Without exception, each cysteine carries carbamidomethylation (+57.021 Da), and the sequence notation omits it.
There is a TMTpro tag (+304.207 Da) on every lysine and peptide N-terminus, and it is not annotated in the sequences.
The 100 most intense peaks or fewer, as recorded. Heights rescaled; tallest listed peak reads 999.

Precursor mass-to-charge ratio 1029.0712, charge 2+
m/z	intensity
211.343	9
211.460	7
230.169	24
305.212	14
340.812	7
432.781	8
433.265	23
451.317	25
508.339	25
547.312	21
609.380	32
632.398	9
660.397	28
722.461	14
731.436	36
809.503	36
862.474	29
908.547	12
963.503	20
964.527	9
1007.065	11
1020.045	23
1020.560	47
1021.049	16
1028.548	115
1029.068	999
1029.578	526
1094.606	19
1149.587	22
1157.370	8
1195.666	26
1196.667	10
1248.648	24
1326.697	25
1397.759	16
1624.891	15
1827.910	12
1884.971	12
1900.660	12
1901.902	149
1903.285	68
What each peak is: y1+ (451.317), y2+ (508.339), y3+ (609.380), y4+ (722.461), y5+ (809.503), y9+ (1195.666), y10+ (1326.697), y11+ (1397.759), y13+ (1624.891), b1+ (433.265), b2+ (547.312), b3+ (660.397), b4+ (731.436), b5+ (862.474), b6+ (963.503), b7+ (1020.560), b8+ (1149.587), b9+ (1248.648), a3+ (632.398), cleaved tag (305.212), y9+ iso1 (1196.667)
Possible sequences:
- QNLAMTGEVSLTGK | confident
PTMs: only the fixed ones
Formula: C76[13C]14H155N19[15N]4O28S
Monoisotopic mass: 2056.1484 Da
Precursor error: -10.0 ppm
Backbone bonds with an ion: 13 of 13
Residues whose order the peaks leave open: none

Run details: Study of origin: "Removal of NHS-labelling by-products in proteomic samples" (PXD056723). The study covers Homo sapiens and Bos taurus. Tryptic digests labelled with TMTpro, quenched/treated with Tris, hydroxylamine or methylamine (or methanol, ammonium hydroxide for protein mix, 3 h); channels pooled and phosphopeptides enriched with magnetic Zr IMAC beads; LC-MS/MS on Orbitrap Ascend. Sample conditions: strain: Expi293; material: cell line tryptic peptides; treatment: Tris quench. Proteins were proteolysed with trypsin. The peptide ions were fragmented by HCD; the mass spectrometer was Orbitrap Ascend.